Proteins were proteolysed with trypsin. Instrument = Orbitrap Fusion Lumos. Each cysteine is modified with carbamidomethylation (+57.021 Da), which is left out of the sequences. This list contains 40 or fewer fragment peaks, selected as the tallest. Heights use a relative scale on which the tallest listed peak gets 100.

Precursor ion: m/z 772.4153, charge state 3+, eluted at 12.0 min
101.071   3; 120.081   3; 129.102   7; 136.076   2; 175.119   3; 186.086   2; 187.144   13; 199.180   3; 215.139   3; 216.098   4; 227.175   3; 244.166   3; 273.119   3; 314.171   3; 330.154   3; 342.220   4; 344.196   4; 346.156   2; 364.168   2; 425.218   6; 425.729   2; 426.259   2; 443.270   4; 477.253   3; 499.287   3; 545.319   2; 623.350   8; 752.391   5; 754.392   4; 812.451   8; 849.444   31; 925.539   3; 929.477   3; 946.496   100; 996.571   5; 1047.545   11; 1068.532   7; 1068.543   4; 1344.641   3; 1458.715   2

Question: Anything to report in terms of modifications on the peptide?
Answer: No reportable modification.

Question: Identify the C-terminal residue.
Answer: R = arginine.

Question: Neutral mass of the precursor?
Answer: The neutral mass is 2314.224 Da, from (m/z − 1.00728) × 3.

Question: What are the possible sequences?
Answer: LKEQLAELASGQTPPESFLTR
Confidence: 0.99

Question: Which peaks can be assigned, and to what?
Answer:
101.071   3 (imm Q); 120.081   3 (imm F); 129.102   7 (unassigned); 136.076   2 (unassigned); 175.119   3 (y1); 186.086   2 (int. GQ); 187.144   13 (int. LT-CO); 199.180   3 (unassigned); 215.139   3 (int. LT); 216.098   4 (int. ASG); 227.175   3 (unassigned); 244.166   3 (unassigned); 273.119   3 (int. SGQ); 314.171   3 (int. LAE); 330.154   3 (unassigned); 342.220   4 (unassigned); 344.196   4 (unassigned); 346.156   2 (unassigned); 364.168   2 (unassigned); 425.218   6 (unassigned); 425.729   2 (unassigned); 426.259   2 (unassigned); 443.270   4 (unassigned); 477.253   3 (unassigned); 499.287   3 (b4); 545.319   2 (unassigned); 623.350   8 (y5); 752.391   5 (y6); 754.392   4 (unassigned); 812.451   8 (b7); 849.444   31 (y7); 925.539   3 (b8); 929.477   3 (y8-NH3); 946.496   100 (y8); 996.571   5 (b9); 1047.545   11 (y9); 1068.532   7 (unassigned); 1068.543   4 (unassigned); 1344.641   3 (unassigned); 1458.715   2 (unassigned)

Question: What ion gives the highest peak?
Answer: The peak at m/z 946.496 is the ion y8, which here means the last 8 residues (PPESFLTR), charge 1+.

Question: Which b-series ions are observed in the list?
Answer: b4, b7, b8 and b9.